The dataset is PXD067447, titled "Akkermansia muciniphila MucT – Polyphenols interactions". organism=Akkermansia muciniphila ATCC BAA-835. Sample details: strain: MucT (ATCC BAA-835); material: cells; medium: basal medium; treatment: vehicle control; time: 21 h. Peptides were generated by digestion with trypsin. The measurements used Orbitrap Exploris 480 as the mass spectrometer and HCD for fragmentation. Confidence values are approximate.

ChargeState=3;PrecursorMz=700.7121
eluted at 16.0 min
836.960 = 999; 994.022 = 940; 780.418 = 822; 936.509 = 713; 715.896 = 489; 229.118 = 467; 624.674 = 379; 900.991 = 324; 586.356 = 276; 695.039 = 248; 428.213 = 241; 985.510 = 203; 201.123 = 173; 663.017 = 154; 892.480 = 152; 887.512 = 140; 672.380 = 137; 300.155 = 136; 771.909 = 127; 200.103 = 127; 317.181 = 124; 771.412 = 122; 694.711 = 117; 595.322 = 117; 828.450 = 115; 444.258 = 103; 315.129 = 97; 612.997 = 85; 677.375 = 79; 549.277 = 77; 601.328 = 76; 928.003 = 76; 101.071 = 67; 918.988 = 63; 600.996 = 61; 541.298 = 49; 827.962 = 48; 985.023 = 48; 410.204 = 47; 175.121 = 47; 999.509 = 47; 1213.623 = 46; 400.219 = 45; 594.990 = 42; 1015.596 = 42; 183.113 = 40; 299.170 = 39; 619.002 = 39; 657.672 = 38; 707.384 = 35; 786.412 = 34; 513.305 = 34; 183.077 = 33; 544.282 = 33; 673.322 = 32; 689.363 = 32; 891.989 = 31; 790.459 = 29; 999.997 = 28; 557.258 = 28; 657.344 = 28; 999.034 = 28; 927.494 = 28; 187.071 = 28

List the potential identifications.
1) IDAQLESGDRKPIKTWSR	0.99

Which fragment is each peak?
y1 (175.12) | y4 (549.28) | y5 (677.38) | y6 (790.46) | y7 (887.51) | y7 2+ (444.26) | y8 (1015.60) | y9 2+ (586.36) | y11 2+ (672.38) | y12 2+ (715.90) | y13 2+ (780.42) | y14 2+ (836.96) | y15 2+ (900.99) | y15 3+ (601.00) | y16 2+ (936.51) | y16 3+ (624.67) | y17 2+ (994.02) | y17 3+ (663.02) | b2 (229.12) | b3 (300.16) | b4 (428.21) | b5 (541.30) | b11 (1213.62) | y12-NH3 2+ (707.38) | y13-H2O 2+ (771.41) | y13-NH3 2+ (771.91) | y14-H2O 2+ (827.96) | y14-NH3 2+ (828.45) | y15-H2O 2+ (891.99) | y15-NH3 2+ (892.48) | y16-H2O 2+ (927.49) | y16-NH3 2+ (928.00) | y17-H2O 2+ (985.02) | y17-NH3 2+ (985.51) | b4-H2O (410.20) | a2 (201.12) | a4 (400.22) | a5 (513.31) | parent-H2O 3+ (694.71) | parent-NH3 3+ (695.04) | int DA (187.07) | int AQ (200.10) | int DAQ (315.13) | imm. Q (101.07) | y15 3+ isotope (601.33)